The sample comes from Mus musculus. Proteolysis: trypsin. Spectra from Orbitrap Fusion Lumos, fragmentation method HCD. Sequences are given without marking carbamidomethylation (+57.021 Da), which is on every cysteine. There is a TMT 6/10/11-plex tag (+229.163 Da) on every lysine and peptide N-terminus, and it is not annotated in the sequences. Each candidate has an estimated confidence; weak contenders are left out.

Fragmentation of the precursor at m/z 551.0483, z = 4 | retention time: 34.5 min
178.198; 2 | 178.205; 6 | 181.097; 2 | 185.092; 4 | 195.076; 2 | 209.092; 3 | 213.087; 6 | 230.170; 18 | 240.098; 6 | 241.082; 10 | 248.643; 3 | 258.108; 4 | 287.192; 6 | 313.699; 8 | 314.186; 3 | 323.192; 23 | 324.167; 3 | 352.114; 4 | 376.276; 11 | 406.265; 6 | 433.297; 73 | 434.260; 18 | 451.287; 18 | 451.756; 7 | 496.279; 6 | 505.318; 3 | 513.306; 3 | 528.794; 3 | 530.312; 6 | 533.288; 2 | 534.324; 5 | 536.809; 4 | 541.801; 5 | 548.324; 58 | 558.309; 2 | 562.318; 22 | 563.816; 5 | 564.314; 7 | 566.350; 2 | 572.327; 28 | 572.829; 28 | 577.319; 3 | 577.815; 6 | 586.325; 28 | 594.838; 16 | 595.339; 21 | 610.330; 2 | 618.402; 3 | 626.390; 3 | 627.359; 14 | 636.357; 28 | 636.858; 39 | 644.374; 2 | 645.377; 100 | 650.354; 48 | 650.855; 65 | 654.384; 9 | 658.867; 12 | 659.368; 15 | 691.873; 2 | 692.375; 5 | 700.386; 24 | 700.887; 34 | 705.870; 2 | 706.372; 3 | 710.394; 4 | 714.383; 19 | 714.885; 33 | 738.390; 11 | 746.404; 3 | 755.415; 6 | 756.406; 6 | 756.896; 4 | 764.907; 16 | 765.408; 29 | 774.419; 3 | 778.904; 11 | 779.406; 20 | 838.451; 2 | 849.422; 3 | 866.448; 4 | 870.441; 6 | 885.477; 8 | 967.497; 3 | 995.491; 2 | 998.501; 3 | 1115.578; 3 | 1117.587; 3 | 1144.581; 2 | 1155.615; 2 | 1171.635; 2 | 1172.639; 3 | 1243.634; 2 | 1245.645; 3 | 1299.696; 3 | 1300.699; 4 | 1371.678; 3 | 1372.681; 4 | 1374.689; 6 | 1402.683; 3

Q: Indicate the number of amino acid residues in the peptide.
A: Peptide length = 16 residues.

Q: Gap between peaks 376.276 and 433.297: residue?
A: Difference 57.021, in line with glycine (G) (residue mass 57.021).

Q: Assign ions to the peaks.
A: [(376.276, "y(1) +K"), (433.297, "y(2) +G"), (548.324, "y(3) +D"), (645.377, "y(4) +P"), (323.192, "y(4)(2+)"), (774.419, "y(5) +E"), (287.192, "b(1) +G"), (434.260, "b(2) +F"), (562.318, "b(3) +Q"), (659.368, "b(4) +P"), (746.404, "b(5) +S"), (451.756, "b(6)(2+) +R"), (1171.635, "b(9) +PTA"), (586.325, "b(9)(2+)"), (1299.696, "b(10) +Q"), (650.354, "b(10)(2+)"), (714.383, "b(11)(2+) +Q"), (778.904, "b(12)(2+) +E"), (530.312, "y(3)-18"), (314.186, "y(4)-18(2+)"), (756.406, "y(5)-18"), (885.477, "b(6)-17"), (541.801, "b(8)-18(2+)"), (577.319, "b(9)-18(2+)"), (577.815, "b(9)-17(2+)"), (705.870, "b(11)-17(2+)"), (406.265, "a(2)"), (534.324, "a(3)"), (185.092, "PS internal"), (213.087, "PD internal"), (240.098, "QE-18 internal"), (258.108, "QE internal"), (610.330, "PSRPTA internal"), (230.170, "cleaved tag"), (650.855, "b(10)(2+) 13C"), (706.372, "b(11)-17(2+) 13C"), (779.406, "b(12)(2+) 13C"), (1172.639, "b(9) 13C"), (1300.699, "b(10) 13C")]

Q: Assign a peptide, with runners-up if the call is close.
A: GFQPSRPTAQQEPDGK
Assignment confidence: 0.99

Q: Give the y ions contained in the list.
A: y1, y2, y3, y4 and y5.

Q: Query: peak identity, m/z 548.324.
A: Ion: y(3). m/z: 548.324. Corresponds to the last 3 residues (DGK), charge 1+.